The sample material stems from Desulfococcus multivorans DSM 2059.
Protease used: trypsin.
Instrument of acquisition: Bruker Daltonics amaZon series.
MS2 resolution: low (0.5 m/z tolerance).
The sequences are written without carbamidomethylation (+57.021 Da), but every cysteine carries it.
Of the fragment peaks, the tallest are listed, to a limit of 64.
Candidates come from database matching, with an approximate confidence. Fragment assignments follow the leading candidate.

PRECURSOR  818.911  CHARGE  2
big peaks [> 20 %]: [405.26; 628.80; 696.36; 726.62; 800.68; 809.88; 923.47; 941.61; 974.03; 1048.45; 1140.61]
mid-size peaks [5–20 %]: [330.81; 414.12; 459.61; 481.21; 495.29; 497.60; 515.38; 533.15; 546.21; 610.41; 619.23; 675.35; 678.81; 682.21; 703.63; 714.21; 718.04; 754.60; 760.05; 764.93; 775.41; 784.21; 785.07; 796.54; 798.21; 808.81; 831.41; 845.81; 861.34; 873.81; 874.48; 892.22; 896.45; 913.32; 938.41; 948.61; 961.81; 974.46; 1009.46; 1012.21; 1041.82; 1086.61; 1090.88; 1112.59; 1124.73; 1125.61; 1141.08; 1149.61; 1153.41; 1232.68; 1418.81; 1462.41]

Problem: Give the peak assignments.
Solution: 405.26 y3, 533.15 y4, 696.36 y5, 1009.46 y8, 1124.73 y9, 414.12 b5, 941.61 b10, 1232.68 b12, 515.38 y4-H2O, 718.04 y13-H2O²⁺, 495.29 b6-H2O, 610.41 b7-H2O, 923.47 b10-H2O, 1086.61 b11-H2O, 809.88 precursor-H2O²⁺, 1125.61 y9 iso1

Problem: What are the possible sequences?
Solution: AIAGTVDDVVYQTER 99%

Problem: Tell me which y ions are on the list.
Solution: y3, y4, y5, y8 and y9.

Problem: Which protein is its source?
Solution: Di-glucose binding within endoplasmic reticulum (dsmv_0737, S7TFM9), residues 1203 to 1217.

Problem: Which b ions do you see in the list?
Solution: b5, b10 and b12.